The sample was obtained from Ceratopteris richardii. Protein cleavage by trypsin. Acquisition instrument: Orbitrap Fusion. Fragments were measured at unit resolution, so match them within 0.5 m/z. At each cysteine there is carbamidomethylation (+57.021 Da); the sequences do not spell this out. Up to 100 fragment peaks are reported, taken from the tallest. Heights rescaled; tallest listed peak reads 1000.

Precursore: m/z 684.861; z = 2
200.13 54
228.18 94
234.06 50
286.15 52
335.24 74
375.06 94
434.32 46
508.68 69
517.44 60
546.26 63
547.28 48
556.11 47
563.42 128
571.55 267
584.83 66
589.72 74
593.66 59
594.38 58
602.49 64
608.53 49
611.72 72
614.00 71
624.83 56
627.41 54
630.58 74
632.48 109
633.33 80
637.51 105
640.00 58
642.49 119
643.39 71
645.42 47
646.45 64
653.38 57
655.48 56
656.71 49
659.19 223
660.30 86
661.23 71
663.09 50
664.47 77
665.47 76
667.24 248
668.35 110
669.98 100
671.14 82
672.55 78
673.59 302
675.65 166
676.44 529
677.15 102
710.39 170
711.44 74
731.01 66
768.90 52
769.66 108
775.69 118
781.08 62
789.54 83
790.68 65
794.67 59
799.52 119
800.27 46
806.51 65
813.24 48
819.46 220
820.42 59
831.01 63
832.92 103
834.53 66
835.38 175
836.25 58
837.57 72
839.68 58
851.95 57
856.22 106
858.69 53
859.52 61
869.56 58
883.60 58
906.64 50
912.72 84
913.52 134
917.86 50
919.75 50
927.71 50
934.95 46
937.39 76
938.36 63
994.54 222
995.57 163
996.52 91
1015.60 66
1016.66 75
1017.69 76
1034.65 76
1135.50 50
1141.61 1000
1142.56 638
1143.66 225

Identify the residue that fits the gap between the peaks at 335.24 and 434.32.
The two peaks differ by 99.08; this matches valine (V), residue mass 99.07.

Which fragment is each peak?
  335.24 y3
  434.32 y4
  563.42 y5
  710.39 y6
  994.54 y9
  1141.61 y10
  571.55 y10^2
  228.18 b2
  1034.65 b9
  1135.50 b10
  200.13 a2
  711.44 y6+i
  995.57 y9+i
  1142.56 y10+i

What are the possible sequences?
NIFGNLFEVTSK
Estimated confidence: near certain, 99%
Could also be: nothing close

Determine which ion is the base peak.
The peak at m/z 1141.61 belongs to y10, i.e. the last 10 residues (FGNLFEVTSK), charge 1+.